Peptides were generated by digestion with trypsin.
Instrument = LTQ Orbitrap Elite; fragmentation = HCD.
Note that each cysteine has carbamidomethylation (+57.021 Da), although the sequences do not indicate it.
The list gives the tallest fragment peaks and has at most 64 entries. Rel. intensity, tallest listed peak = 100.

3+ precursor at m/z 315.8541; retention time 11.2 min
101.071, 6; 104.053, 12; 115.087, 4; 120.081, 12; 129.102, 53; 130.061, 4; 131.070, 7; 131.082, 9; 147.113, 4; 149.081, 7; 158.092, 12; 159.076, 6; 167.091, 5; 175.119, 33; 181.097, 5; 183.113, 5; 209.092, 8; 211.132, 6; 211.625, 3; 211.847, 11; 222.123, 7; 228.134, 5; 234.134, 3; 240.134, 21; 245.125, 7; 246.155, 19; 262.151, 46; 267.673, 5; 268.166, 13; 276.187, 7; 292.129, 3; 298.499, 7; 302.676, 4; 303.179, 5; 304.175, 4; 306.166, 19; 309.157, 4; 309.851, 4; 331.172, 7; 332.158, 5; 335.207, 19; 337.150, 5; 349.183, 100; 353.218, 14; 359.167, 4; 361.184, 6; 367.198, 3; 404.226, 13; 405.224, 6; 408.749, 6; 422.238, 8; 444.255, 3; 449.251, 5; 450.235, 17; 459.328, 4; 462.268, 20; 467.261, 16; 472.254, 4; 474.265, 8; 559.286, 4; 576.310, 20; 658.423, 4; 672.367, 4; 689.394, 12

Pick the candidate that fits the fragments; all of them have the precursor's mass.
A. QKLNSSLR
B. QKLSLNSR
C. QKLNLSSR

C
Count of matched b and y ions: 4 for A, 4 for B and 6 for C.

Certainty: very high, 99%
Marked peaks: a1 101.071 | b2-18(2+) 120.081 | y1-17 158.092 | y1 175.119 | internal-LN 228.134 | b4-17(2+) 234.134 | b2-17 240.134 | y2-17 245.125 | y2 262.151 | prec-18(3+) 309.851 | y3-18 331.172 | y3-17 332.158 | y3 349.183 | b3-17 353.218 | y4-18 444.255 | y4 462.268 | b4-17 467.261 | y5-17 559.286 | y5 576.310 | y6-17 672.367 | y6 689.394